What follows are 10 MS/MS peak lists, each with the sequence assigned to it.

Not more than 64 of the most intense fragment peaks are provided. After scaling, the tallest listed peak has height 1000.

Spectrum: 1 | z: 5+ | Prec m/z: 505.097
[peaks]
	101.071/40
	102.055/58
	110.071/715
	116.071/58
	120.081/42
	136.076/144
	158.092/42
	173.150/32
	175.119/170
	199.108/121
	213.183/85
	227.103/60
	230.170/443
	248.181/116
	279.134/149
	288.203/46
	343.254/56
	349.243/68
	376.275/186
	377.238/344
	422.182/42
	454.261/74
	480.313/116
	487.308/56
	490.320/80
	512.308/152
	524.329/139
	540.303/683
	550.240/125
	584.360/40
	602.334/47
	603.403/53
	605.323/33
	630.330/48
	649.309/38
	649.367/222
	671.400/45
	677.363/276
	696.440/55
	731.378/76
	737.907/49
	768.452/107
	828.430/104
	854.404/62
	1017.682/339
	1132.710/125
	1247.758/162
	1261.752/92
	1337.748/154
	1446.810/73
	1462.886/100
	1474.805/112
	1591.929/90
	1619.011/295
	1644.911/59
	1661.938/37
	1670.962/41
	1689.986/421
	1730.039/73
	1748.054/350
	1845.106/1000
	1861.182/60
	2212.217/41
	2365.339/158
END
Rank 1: (+229.16)-FYHPEK(+229.16)EDGK(+229.16)LNK(+229.16)
Chance of being right: 99%
Lower-ranked matches: none close
Theoretical neutral mass: 2520.4512 Da
Share of listed intensity explained: 66%
Bonds covered: 11 of 12
Order not fixed by the main ion series: G9-K10
Assignments: 376.275 is y1 | 490.320 is y2 | 603.403 is y3 | 1017.682 is y5 | 1132.710 is y6 | 1261.752 is y7 | 1619.011 is y8 | 1748.054 is y9 | 1845.106 is y10 | 377.238 is b1 | 540.303 is b2 | 677.363 is b3 | 1730.039 is y9-H2O | 349.243 is a1 | 512.308 is a2 | 649.367 is a3 | 199.108 is int. PE-CO | 227.103 is int. PE | 487.308 is int. EK(+229.16) | 584.360 is int. PEK(+229.16) | 602.334 is int. K(+229.16)ED | 731.378 is int. EK(+229.16)ED | 828.430 is int. PEK(+229.16)ED | 102.055 is E immonium | 110.071 is H immonium | 120.081 is F immonium | 136.076 is Y immonium | 230.170 is cleaved tag

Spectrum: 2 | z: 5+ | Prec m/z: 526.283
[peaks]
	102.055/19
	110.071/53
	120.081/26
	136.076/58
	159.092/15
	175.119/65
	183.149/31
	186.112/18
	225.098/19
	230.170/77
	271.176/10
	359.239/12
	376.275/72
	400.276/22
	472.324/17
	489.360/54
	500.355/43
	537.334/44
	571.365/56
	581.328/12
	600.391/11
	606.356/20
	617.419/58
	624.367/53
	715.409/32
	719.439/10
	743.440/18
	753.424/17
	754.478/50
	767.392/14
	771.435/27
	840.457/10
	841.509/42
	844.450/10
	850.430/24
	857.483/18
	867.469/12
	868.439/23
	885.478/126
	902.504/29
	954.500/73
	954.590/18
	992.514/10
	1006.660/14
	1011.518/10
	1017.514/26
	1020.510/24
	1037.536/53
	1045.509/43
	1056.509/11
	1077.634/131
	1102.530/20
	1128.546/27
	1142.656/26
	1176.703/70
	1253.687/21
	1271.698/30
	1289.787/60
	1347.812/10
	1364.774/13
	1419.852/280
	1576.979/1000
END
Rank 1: (+229.16)-VAHSFNC(+57.02)TPIEGMLSHQLK(+229.16)
Chance of being right: 99%
Lower-ranked matches: none close
Theoretical neutral mass: 2626.3765 Da
Share of listed intensity explained: 31%
Bonds covered: 14 of 18
Order not fixed by the main ion series: V1-A2, T8-I10, G12-M13
Assignments: 376.275 is y1 | 489.360 is y2 | 617.419 is y3 | 754.478 is y4 | 841.509 is y5 | 954.590 is y6 | 1142.656 is y8 | 1271.698 is y9 | 400.276 is b2 | 537.334 is b3 | 624.367 is b4 | 771.435 is b5 | 885.478 is b6 | 1045.509 is b7 | 600.391 is y3-NH3 | 1253.687 is y9-H2O | 606.356 is b4-H2O | 753.424 is b5-H2O | 867.469 is b6-H2O | 1128.546 is b8-H2O | 743.440 is a5 | 857.483 is a6 | 1017.514 is a7 | 102.055 is E immonium | 110.071 is H immonium | 120.081 is F immonium | 230.170 is cleaved tag

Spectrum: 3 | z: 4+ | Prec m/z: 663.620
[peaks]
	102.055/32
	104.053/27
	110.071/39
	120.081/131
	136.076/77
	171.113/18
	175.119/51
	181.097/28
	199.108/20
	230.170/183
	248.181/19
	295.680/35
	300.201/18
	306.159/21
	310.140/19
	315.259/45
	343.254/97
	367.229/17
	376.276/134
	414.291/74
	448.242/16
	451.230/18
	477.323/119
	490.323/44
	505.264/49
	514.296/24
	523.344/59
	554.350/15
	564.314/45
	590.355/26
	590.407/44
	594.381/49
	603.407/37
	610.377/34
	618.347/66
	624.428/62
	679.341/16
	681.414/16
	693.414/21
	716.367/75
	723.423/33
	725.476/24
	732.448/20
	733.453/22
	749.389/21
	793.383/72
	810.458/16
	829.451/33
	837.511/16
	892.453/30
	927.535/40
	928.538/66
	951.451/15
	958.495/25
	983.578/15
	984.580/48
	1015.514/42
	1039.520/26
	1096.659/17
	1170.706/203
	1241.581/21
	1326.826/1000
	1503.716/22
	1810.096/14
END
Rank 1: (+229.16)-ELEDLEGYQNTIVAGSLITK(+229.16)
Chance of being right: 90%
Lower-ranked matches: none close
Theoretical neutral mass: 2650.4471 Da
Share of listed intensity explained: 21%
Bonds covered: 7 of 19
Order not fixed by the main ion series: E1-D4, Y8-L17
Assignments: 376.276 is y1 | 477.323 is y2 | 590.407 is y3 | 716.367 is b4 | 829.451 is b5 | 958.495 is b6 | 1015.514 is b7 | 810.458 is y13-NH3++ | 1503.716 is b11-H2O | 102.055 is E immonium | 136.076 is Y immonium | 230.170 is cleaved tag

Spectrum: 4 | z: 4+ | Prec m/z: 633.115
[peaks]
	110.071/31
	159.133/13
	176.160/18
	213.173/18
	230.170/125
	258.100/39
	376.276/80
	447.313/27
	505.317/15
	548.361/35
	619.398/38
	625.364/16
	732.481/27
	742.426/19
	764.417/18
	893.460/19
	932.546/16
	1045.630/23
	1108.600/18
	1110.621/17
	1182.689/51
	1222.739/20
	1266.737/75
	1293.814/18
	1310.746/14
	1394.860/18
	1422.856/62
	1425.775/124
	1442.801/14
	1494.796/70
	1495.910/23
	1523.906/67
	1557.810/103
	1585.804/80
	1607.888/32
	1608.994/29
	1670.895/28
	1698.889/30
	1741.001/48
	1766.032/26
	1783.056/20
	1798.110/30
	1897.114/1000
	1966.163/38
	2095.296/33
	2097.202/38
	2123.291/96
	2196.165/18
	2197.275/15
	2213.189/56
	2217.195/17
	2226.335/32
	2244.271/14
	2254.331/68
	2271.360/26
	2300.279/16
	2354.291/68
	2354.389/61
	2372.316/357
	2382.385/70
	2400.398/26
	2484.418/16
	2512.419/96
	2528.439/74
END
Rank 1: (+229.16)-SK(+229.16)EELHQDC(+57.02)LVLATAK(+229.16)
Chance of being right: 90%
Lower-ranked matches: none close
Theoretical neutral mass: 2528.4241 Da
Share of listed intensity explained: 22%
Bonds covered: 12 of 15
Order not fixed by the main ion series: S1-E4
Assignments: 376.276 is y1 | 447.313 is y2 | 548.361 is y3 | 619.398 is y4 | 732.481 is y5 | 932.546 is b4 | 1045.630 is b5 | 1182.689 is b6 | 1310.746 is b7 | 1425.775 is b8 | 1585.804 is b9 | 1698.889 is b10 | 1557.810 is a9 | 1670.895 is a10 | 110.071 is H immonium | 230.170 is cleaved tag

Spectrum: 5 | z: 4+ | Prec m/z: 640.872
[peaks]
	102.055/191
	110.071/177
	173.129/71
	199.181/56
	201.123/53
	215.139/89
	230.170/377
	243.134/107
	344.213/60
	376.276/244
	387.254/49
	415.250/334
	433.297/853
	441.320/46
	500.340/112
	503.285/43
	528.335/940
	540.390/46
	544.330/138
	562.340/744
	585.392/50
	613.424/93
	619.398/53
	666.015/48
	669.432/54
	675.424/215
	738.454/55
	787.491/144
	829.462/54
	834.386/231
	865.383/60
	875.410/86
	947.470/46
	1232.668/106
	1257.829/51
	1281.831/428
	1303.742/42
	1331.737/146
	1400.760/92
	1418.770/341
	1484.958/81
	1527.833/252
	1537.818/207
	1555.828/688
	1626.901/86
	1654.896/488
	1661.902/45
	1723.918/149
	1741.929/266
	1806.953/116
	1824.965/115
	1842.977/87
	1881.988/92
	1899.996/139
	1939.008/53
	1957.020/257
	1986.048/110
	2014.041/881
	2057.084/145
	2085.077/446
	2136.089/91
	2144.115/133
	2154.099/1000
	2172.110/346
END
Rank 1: (+229.16)-IC(+57.02)SEDLEGAVK(+229.16)LPASGVK(+229.16)
Chance of being right: 85%
Lower-ranked matches: none close
Theoretical neutral mass: 2559.4551 Da
Share of listed intensity explained: 11%
Bonds covered: 8 of 17
Order not fixed by the main ion series: I1-C2, S3-D5, G8-V10, K11-L12, P13-A14, S15-V17
Assignments: 376.276 is y1 | 619.398 is y4 | 787.491 is y6 | 1257.829 is y8 | 1484.958 is y11 | 503.285 is b2 | 834.386 is b5 | 947.470 is b6 | 102.055 is E immonium | 230.170 is cleaved tag

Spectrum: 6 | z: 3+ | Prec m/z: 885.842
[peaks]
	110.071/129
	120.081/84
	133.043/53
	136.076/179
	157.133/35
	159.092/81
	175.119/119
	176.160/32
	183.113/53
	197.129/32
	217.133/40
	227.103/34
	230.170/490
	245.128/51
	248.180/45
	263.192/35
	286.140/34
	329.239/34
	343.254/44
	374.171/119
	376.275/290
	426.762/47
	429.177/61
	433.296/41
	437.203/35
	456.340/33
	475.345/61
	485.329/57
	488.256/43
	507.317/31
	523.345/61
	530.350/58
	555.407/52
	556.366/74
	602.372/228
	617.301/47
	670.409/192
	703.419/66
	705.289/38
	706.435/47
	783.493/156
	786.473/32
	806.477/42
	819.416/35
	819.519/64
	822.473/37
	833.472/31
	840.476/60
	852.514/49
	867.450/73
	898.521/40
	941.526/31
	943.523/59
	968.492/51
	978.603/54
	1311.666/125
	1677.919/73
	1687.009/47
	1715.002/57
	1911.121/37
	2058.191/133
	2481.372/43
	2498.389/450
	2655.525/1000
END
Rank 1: (+229.16)-YK(+229.16)LDK(+229.16)ESYPVFYLFR
Chance of being right: 90%
Lower-ranked matches: none close
Theoretical neutral mass: 2654.5081 Da
Share of listed intensity explained: 38%
Bonds covered: 5 of 14
Order not fixed by the main ion series: Y1-D4, K5-Y8, P9-V10, Y12-F14
Assignments: 175.119 is y1 | 941.526 is y7 | 1677.919 is y11 | 978.603 is b4 | 1715.002 is b8 | 1911.121 is b10 | 2058.191 is b11 | 1687.009 is a8 | 2655.525 is p | 120.081 is F immonium | 136.076 is Y immonium | 230.170 is cleaved tag

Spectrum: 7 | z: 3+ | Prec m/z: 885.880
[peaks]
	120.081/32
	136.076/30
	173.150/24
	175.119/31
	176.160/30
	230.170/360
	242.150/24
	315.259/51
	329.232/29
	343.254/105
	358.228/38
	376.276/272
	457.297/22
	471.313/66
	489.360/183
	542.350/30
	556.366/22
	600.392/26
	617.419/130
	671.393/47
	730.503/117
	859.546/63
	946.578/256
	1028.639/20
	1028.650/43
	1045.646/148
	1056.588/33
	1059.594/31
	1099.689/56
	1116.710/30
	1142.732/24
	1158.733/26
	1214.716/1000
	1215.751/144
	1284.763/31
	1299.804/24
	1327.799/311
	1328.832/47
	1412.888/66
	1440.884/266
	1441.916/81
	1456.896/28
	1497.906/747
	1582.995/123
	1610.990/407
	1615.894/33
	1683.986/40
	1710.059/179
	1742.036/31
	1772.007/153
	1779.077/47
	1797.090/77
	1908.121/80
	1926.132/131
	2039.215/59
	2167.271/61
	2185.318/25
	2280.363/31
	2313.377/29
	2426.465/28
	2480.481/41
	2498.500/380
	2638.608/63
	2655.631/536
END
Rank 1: (+229.16)-LQAEK(+229.16)ADLLGIVSELQLK(+229.16)
Chance of being right: 99%
Lower-ranked matches: none close
Theoretical neutral mass: 2654.6191 Da
Share of listed intensity explained: 84%
Bonds covered: 17 of 17
Order not fixed by the main ion series: none
Assignments: 376.276 is y1 | 489.360 is y2 | 617.419 is y3 | 730.503 is y4 | 859.546 is y5 | 946.578 is y6 | 1045.646 is y7 | 1158.733 is y8 | 1215.751 is y9 | 1328.832 is y10 | 1441.916 is y11 | 2185.318 is y16 | 2313.377 is y17 | 343.254 is b1 | 471.313 is b2 | 542.350 is b3 | 671.393 is b4 | 1028.650 is b5 | 1099.689 is b6 | 1214.716 is b7 | 1327.799 is b8 | 1440.884 is b9 | 1497.906 is b10 | 1610.990 is b11 | 1710.059 is b12 | 1797.090 is b13 | 1926.132 is b14 | 2039.215 is b15 | 2167.271 is b16 | 2280.363 is b17 | 600.392 is y3-NH3 | 1779.077 is b13-H2O | 1908.121 is b14-H2O | 315.259 is a1 | 1299.804 is a8 | 1412.888 is a9 | 1582.995 is a11 | 2655.631 is p | 242.150 is int. LQ | 230.170 is cleaved tag

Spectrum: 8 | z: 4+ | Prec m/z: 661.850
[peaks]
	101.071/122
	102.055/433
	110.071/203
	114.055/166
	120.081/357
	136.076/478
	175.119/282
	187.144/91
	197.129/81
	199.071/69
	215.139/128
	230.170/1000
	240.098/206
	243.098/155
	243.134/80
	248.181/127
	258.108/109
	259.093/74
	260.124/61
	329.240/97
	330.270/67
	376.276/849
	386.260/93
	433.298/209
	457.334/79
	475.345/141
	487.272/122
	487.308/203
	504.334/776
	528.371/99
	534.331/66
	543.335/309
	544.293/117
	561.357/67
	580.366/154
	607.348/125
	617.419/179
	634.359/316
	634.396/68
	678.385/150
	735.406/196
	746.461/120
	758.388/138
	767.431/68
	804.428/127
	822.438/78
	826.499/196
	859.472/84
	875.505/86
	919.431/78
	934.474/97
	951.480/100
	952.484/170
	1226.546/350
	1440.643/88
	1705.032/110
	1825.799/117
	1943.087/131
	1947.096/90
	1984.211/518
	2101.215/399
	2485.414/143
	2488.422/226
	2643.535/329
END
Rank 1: (+42.01)-AEQSDEAVK(+229.16)YYTLEEIQK(+229.16)
Chance of being right: 90%
Lower-ranked matches: none close
Theoretical neutral mass: 2643.3685 Da
Share of listed intensity explained: 37%
Bonds covered: 7 of 17
Order not fixed by the main ion series: Q3-L13
Assignments: 376.276 is y1 | 504.334 is y2 | 617.419 is y3 | 746.461 is y4 | 875.505 is y5 | 114.055 is b1 | 243.098 is b2 | 487.308 is y2-NH3 | 528.371 is int. AVK(+229.16) | 101.071 is Q immonium | 102.055 is E immonium | 136.076 is Y immonium | 230.170 is cleaved tag

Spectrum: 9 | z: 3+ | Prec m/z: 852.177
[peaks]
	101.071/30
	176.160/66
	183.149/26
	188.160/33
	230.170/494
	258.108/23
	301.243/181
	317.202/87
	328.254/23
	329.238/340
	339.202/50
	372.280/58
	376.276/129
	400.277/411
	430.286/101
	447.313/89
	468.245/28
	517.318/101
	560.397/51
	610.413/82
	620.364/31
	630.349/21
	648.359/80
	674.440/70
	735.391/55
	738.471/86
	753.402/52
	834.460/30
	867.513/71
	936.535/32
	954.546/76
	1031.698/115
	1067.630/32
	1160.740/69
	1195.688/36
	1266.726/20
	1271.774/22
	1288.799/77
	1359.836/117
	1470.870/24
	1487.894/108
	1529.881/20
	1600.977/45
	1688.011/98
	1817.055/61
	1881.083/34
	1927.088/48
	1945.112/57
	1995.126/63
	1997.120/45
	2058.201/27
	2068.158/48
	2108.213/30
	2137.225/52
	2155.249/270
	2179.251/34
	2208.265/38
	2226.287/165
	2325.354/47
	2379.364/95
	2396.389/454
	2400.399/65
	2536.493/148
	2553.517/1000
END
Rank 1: (+229.16)-VAPLQESIQAQEK(+229.16)NLAK(+229.16)
Chance of being right: 99%
Lower-ranked matches: none close
Theoretical neutral mass: 2553.5099 Da
Share of listed intensity explained: 62%
Bonds covered: 16 of 16
Order not fixed by the main ion series: none
Assignments: 376.276 is y1 | 447.313 is y2 | 560.397 is y3 | 674.440 is y4 | 1031.698 is y5 | 1160.740 is y6 | 1288.799 is y7 | 1359.836 is y8 | 1487.894 is y9 | 1600.977 is y10 | 1688.011 is y11 | 1817.055 is y12 | 1945.112 is y13 | 2058.201 is y14 | 2155.249 is y15 | 2226.287 is y16 | 329.238 is b1 | 400.277 is b2 | 610.413 is b4 | 738.471 is b5 | 867.513 is b6 | 954.546 is b7 | 1067.630 is b8 | 1195.688 is b9 | 1266.726 is b10 | 1881.083 is b13 | 1995.126 is b14 | 2108.213 is b15 | 2179.251 is b16 | 430.286 is y2-NH3 | 1271.774 is y7-NH3 | 1470.870 is y9-NH3 | 1927.088 is y13-H2O | 2137.225 is y15-H2O | 2208.265 is y16-H2O | 936.535 is b7-H2O | 301.243 is a1 | 372.280 is a2 | 258.108 is int. QE | 339.202 is int. PLQ | 468.245 is int. PLQE | 101.071 is Q immonium | 230.170 is cleaved tag

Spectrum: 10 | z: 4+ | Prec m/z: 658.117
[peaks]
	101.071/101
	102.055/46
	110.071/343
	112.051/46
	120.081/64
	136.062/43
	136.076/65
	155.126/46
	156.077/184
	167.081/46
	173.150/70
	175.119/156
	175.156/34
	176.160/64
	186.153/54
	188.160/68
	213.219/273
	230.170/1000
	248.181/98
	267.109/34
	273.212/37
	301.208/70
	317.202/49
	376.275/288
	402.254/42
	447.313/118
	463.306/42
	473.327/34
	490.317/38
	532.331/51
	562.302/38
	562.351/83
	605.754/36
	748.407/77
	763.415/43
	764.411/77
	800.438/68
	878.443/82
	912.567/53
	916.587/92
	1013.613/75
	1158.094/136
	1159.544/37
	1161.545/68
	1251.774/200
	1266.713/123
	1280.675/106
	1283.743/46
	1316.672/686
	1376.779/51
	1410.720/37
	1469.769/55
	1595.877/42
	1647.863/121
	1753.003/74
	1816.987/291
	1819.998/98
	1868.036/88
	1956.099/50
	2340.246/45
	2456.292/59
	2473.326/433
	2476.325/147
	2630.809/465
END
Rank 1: (+229.16)-ATVFDDC(+57.02)K(+229.16)K(+229.16)EGEWK(+229.16)
Chance of being right: 90%
Lower-ranked matches: none close
Theoretical neutral mass: 2628.4393 Da
Share of listed intensity explained: 25%
Bonds covered: 8 of 13
Order not fixed by the main ion series: V3-D5, C7-K9, G11-E12
Assignments: 376.275 is y1 | 562.351 is y2 | 748.407 is y4 | 301.208 is b1 | 402.254 is b2 | 763.415 is b5 | 878.443 is b6 | 1753.003 is b9 | 273.212 is a1 | 473.327 is a3 | 102.055 is E immonium | 120.081 is F immonium | 230.170 is cleaved tag

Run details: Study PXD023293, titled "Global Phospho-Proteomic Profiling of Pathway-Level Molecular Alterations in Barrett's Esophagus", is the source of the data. The sample analysed here came from Homo sapiens. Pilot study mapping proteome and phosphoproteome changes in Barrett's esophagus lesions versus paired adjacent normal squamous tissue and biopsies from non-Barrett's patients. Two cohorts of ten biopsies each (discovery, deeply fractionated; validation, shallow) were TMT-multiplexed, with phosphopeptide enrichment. Proteolysis: trypsin. Note that the instrument was Q Exactive HF-X. Fragments with a clear isotope pattern were recalculated as singly charged ions.